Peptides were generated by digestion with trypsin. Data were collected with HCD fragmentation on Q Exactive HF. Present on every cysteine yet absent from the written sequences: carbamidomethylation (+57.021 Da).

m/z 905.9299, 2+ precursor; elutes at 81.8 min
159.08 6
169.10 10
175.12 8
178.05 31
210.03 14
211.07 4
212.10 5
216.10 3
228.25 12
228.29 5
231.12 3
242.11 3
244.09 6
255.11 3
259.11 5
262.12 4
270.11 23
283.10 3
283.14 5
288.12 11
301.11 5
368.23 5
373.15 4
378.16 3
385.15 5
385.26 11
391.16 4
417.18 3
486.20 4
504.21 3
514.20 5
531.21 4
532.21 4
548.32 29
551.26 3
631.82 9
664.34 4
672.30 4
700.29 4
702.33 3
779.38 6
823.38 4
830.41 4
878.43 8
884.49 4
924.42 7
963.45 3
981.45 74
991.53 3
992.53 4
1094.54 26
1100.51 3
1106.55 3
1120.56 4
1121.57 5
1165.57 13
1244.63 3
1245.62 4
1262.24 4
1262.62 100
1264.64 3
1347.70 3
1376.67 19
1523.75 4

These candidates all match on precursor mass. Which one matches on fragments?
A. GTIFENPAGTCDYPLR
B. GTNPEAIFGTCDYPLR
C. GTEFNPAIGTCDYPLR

C

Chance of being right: 99%
Peak identities: b2 159.08; PA internal 169.10; y1 175.12; NP internal 212.10; FN internal 262.12; b3-H2O 270.11; NPA internal 283.14; b3 288.12; y3-NH3 368.23; EFN-H2O internal 373.15; TEF internal 378.16; y3 385.26; EFN internal 391.16; b4-H2O 417.18; b5-H2O 531.21; b5-NH3 532.21; y4 548.32; y11++ 631.82; b7-NH3 700.29; y6 823.38; b8 830.41; y7 924.42; y8-H2O 963.45; y8 981.45; y9 1094.54; y10 1165.57; y11-H2O 1244.63; y11-NH3 1245.62; y11 1262.62; y12 1376.67; y13 1523.75